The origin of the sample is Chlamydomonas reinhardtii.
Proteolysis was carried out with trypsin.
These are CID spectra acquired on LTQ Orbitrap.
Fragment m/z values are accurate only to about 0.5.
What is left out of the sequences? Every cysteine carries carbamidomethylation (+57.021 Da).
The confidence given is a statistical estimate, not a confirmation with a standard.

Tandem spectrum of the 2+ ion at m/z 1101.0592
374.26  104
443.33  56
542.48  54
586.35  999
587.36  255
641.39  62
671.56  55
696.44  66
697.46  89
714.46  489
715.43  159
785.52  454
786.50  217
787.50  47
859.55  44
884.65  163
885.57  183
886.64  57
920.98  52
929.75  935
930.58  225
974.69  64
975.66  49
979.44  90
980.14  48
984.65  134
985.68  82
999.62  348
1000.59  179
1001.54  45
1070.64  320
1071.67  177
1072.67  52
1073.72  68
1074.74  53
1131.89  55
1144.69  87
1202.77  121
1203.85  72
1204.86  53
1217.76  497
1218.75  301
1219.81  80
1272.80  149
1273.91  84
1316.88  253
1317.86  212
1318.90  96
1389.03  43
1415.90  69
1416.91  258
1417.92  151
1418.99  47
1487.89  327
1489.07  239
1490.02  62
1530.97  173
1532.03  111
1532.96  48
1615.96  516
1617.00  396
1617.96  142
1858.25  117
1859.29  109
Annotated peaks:
374.26  y3 +QAR
586.35  y5 +PD
714.46  y6 +Q
785.52  y7 +A
884.65  y8 +V
999.62  y9 +D
1070.64  y10 +A
1217.76  y11 +F
1316.88  y12 +V
1415.90  y13 +V
1530.97  y14 +D
929.75  y17++ +PMV
979.44  y18++ +V
671.56  b6
786.50  b7 +D
885.57  b8 +V
984.65  b9 +V
1131.89  b10 +F
1202.77  b11 +A
1416.91  b13 +DV
1487.89  b14 +A
1615.96  b15 +Q
696.44  y6-H2O
697.46  y6-NH3
587.36  y5 iso1
715.43  y6 iso1
787.50  b7 iso1
886.64  b8 iso1
985.68  b9 iso1
1000.59  y9 iso1
1071.67  y10 iso1
1203.85  b11 iso1
1218.75  y11 iso1
1417.92  b13 iso1
1489.07  b14 iso1
1532.03  y14 iso1
1617.00  b15 iso1
Sequence: MLVPMVDVVFADVAQPDQAR
ID confidence: confident
Next best: none found
PTMs: none
Formula: C97H157N25O29S2
Calculated mass: 2200.1020 Da
Precursor mass error: +0.8 ppm
Protein match: rRNA 2'-O-methyltransferase fibrillarin (CHLRE_02g077300v5, A8IA86)
Location: 219-238
Organism: Chlamydomonas reinhardtii
Neutral mass: 2200.104 Da